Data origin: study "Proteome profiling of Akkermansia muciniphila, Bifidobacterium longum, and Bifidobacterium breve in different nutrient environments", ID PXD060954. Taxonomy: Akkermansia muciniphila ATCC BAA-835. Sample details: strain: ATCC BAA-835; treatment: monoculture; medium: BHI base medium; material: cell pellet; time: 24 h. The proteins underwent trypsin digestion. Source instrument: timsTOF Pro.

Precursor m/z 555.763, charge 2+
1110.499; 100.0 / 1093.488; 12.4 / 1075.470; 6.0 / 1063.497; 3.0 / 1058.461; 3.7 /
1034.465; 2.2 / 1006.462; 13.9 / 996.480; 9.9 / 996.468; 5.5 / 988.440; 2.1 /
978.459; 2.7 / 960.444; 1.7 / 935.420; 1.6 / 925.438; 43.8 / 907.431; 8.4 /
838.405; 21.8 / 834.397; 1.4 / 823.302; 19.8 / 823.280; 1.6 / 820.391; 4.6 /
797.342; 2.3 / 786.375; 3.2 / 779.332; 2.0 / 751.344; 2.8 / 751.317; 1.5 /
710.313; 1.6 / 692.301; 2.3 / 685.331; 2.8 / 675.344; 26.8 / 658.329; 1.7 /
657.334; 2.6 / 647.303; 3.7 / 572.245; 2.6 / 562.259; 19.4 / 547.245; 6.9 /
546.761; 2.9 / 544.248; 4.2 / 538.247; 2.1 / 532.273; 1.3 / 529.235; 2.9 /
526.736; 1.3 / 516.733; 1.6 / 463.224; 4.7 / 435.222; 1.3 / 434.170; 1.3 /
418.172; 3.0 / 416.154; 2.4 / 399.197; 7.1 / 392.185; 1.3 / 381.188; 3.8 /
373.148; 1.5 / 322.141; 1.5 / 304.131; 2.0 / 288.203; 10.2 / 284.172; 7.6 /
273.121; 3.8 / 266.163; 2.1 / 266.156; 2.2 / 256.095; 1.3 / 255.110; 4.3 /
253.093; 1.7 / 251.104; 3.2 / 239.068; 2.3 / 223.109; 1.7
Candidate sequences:
1) NASYLYDHK 99%
Elemental formula: C50H71N13O16 | Calculated mass: 1109.5142 Da | Share of listed intensity explained: 48% | Bond coverage: 7 of 8 | Source protein: Nitroreductase (Amuc_0248, B2UME2) | Protein's organism: Akkermansia muciniphila | Neutral mass: 1109.511 Da | Residues whose order the peaks leave open: H8-K9
Interpreted peaks:
925.44: y7
675.34: y5
838.41: y6
562.26: y4
996.48: y8
907.43: y7-H2O
284.17: y2
399.20: y3
547.25: precursor-NH3²⁺
463.22: y7²⁺
820.39: y6-H2O
255.11: b3-H2O
544.25: y4-H2O
273.12: b3
381.19: y3-H2O
251.10: int. SY
418.17: b4-H2O
529.24: int. LYDH
546.76: precursor-H2O²⁺
978.46: y8-H2O
657.33: y5-H2O
416.15: int. YDH
266.16: y2-H2O
304.13: int. ASY-H2O
223.11: int. SY-CO
253.09: int. DH
322.14: int. ASY
256.10: b3-NH3
435.22: int. ASYL